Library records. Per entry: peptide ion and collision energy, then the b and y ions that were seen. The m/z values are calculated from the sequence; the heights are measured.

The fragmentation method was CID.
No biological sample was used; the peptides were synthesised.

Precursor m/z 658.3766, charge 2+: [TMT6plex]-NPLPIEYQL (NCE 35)
893.529   100 = b6, 554.350   80 = b3
762.403   43 = y6, 764.487   32 = b5
1056.593   31 = b7, 423.224   17 = y3
260.160   8 = y2, 344.213   8 = b1
552.266   8 = y4, 972.540   6 = y8

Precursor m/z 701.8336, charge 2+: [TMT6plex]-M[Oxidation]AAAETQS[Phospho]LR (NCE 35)
684.308   100 = y5, 288.203   43 = y2
719.360   31 = b5, 455.201   23 = y3
948.466   16 = b7, 377.206   12 = b1
448.243   11 = b2, 519.280   11 = b3
884.387   11 = y7, 590.317   9 = b4
513.734   8 = y9 2+, 583.260   8 = y4
1026.462   8 = y9, 478.216   7 = y8 2+
820.407   7 = b6, 955.424   6 = y8
1228.548   6 = b9, 813.350   5 = y6
342.657   2 = y5 2+, 442.697   2 = y7 2+
1115.464   2 = b8

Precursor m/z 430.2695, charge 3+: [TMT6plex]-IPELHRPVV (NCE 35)
360.729   100 = y6 2+, 569.350   76 = b3
304.187   48 = y5 2+, 607.367   28 = y5
470.309   26 = y4, 343.254   18 = b1
682.434   18 = b4, 586.361   15 = b8 2+
488.301   12 = b6 2+, 410.250   9 = b5 2+
314.207   5 = y3, 473.777   5 = y8 2+
720.452   3 = y6, 536.827   2 = b7 2+

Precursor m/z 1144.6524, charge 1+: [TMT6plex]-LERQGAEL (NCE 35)
1013.558   100 = b7, 673.363   53 = y6
628.398   20 = b3, 884.515   17 = b6
472.297   11 = b2, 756.457   6 = b4
802.405   5 = y7, 813.478   5 = b5
343.254   2 = b1

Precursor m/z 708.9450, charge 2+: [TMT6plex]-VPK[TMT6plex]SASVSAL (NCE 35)
1088.651   100 = y9, 607.879   77 = b8 2+
643.398   64 = b9 2+, 564.363   49 = b7 2+
514.829   36 = b6 2+, 329.239   33 = b1
634.341   30 = y7, 471.313   10 = b5 2+
544.829   3 = y9 2+, 941.618   3 = b5
1127.719   3 = b7, 783.549   2 = b3
1028.651   2 = b6, 870.581   1 = b4
991.599   1 = y8

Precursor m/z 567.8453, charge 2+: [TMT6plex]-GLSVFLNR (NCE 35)
733.445   100 = b5, 549.314   66 = y4
846.529   61 = b6, 960.572   59 = b7
586.376   55 = b4, 735.415   44 = y6
487.308   33 = b3, 400.276   31 = b2
175.119   29 = y1, 287.192   17 = b1
402.246   15 = y3, 848.499   15 = y7
368.211   12 = y6 2+, 648.383   11 = y5
289.162   6 = y2, 424.753   2 = y7 2+
324.695   1 = y5 2+